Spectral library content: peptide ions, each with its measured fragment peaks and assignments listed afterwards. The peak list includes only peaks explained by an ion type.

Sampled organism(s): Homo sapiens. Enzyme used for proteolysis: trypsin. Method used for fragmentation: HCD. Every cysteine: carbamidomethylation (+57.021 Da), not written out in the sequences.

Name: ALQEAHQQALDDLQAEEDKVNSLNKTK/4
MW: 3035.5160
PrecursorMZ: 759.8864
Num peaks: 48
101.071 229 imm. Q
110.071 31 imm. H
129.102 123 y1-H2O
130.086 29 y1-NH3
147.112 33 y1
157.133 999 a2
185.128 389 b2
201.123 28 internal SL
209.103 30 internal AH
242.149 72 internal LQ
248.160 70 y2
258.108 47 internal QE
313.186 81 b3
329.145 28 internal QEA
344.145 70 internal LDD
376.255 29 y3
453.724 96 b8^2
466.203 35 internal QEAH
489.243 118 b9^2
490.298 35 y4
516.314 54 y9^2
573.827 29 y10^2
638.349 30 y11^2
660.812 79 b12^2
690.413 28 y6
702.869 80 y12^2
738.387 277 y13^2
778.384 36 b7
793.417 54 y14-H2O^2
793.905 160 y14-NH3^2
802.417 173 y14^2
804.455 57 y7
842.090 55 y22^3
858.958 98 y15^2
865.771 60 y23^3
903.527 36 y8
906.442 65 b8
908.784 140 y24^3
916.472 121 y16^2
951.470 180 y25^3
965.477 48 y17-NH3^2
973.985 218 y17^2
977.478 100 b9
1030.531 103 y18^2
1066.045 71 y19^2
1121.569 29 y20-NH3^2
1130.076 28 y20^2
1320.618 39 b12
ID confidence: very high, 99%